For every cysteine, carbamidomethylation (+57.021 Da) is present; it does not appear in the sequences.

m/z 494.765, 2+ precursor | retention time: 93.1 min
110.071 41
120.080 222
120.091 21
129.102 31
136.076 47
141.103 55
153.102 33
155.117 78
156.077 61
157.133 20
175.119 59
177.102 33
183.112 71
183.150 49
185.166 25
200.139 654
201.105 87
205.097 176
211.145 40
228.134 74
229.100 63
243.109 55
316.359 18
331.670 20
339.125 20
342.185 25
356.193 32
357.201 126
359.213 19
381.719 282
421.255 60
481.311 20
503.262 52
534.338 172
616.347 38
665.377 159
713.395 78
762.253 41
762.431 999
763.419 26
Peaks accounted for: y(1) 156.077, y(2) 243.109, y(3) 356.193, y(4) 503.262, y(5) 616.347, y(6) 713.395, y(6)(2+) 357.201, b(2) 205.097, a(2) 177.102, imm(H) 110.071, imm(F) 120.080
Match: FGAPLFLSH - 99%
Chemical formula: C49H69N11O11 | Bonds covered: 7 of 8 | Observed mass: 987.515 Da | Specificity: one end was not made by the enzyme | Residues the ladder does not order: F1-G2

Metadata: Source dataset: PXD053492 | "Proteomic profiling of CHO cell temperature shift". Species: Cricetulus griseus. The protease here was trypsin. Instrument: Orbitrap Eclipse (fragmentation by HCD).